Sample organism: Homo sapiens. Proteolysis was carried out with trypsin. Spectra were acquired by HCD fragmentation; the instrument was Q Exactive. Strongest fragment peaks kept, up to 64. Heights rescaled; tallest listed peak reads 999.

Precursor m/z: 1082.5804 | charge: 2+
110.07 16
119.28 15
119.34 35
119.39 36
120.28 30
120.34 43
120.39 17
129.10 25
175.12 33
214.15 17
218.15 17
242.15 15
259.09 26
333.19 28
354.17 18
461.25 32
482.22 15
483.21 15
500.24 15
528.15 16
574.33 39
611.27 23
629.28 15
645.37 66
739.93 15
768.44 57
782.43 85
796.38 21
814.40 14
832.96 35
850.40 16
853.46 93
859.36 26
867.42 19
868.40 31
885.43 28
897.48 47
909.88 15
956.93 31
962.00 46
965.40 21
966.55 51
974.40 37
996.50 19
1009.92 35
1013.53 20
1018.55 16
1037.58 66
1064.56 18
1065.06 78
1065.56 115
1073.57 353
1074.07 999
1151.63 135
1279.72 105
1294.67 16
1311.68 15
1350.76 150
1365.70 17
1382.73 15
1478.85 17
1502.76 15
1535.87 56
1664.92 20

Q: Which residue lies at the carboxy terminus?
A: Arginine (R).

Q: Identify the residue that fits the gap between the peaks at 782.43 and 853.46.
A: Spacing 71.03 -> alanine (A), residue mass 71.04.

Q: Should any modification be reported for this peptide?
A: None to report.

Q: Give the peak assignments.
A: 1074.07 = parent-NH3^2, 1073.57 = parent-H2O^2, 1350.76 = y13, 1151.63 = y11, 1279.72 = y12, 853.46 = y8, 782.43 = y7, 1037.58 = y10, 645.37 = y6, 768.44 = y15^2, 1535.87 = y15, 966.55 = y9, 897.48 = y17^2, 962.00 = y18^2, 574.33 = y5, 832.96 = y16^2, 175.12 = y1, 461.25 = y4, 868.40 = b8-NH3, 333.19 = y3, 885.43 = b8, 259.09 = int(EE), 611.27 = b5-H2O, 796.38 = b7-H2O, 1013.53 = b9, 1664.92 = y16, 867.42 = b8-H2O, 996.50 = b9-NH3, 354.17 = b3-NH3, 1478.85 = y14, 1365.70 = b13-NH3, 214.15 = a2, 1294.67 = b12-NH3, 1018.55 = y19^2, 110.07 = immonium H, 242.15 = b2, 1382.73 = b13, 482.22 = b4-H2O, 483.21 = b4-NH3, 739.93 = y14^2, 1502.76 = b14-NH3, 500.24 = b4, 629.28 = b5, 1311.68 = b12, 814.40 = b7

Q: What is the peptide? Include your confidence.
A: QLEEEGKAKNALAHALQSAR
Certainty: confident, 99%
Alternative assignments: none close

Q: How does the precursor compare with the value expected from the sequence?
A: The computed m/z is 1082.5771; the error is therefore +3.1 ppm.

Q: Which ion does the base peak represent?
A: The ion parent-NH3^2 accounts for m/z 1074.07: the whole peptide after loss of ammonia.